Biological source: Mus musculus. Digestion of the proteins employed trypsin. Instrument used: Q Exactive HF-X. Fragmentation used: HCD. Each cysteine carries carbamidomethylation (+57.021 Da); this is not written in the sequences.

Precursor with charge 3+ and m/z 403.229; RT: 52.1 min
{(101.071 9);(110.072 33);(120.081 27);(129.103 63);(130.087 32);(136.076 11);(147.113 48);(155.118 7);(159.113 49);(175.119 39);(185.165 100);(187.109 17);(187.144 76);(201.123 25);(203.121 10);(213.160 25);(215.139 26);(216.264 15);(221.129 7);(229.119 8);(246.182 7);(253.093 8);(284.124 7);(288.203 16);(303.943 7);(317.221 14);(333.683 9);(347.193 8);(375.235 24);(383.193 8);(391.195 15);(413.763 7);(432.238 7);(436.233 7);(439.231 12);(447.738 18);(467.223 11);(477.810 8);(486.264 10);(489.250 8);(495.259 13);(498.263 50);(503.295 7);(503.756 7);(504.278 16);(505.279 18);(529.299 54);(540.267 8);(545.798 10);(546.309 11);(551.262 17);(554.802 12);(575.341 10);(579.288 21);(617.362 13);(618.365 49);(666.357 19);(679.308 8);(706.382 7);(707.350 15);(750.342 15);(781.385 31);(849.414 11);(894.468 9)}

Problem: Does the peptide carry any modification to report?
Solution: No modification to report.

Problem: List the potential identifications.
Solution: VLTLDHPDAVK
Certainty: 0.99

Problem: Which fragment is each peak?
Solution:
147.113 y1
246.182 y2
317.221 y3
159.113 y3(2+)
529.299 y5
666.357 y6
333.683 y6(2+)
781.385 y7
391.195 y7(2+)
894.468 y8
447.738 y8(2+)
498.263 y9(2+)
554.802 y10(2+)
213.160 b2
129.103 y1-18
130.087 y1-17
545.798 y10-18(2+)
185.165 a2
187.144 int(LT-28)
201.123 int(LD-28)
215.139 int(LT)
229.119 int(LD)
253.093 int(DH)
284.124 int(PDA)
383.193 int(PDAV)
467.223 int(TLDH)
110.072 H immonium

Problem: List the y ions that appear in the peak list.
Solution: y1, y2, y3, y5, y6, y7, y8, y9 and y10.

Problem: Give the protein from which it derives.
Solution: Geranylgeranyl pyrophosphate synthase (Ggps1, Q9WTN0), residues 103 to 113.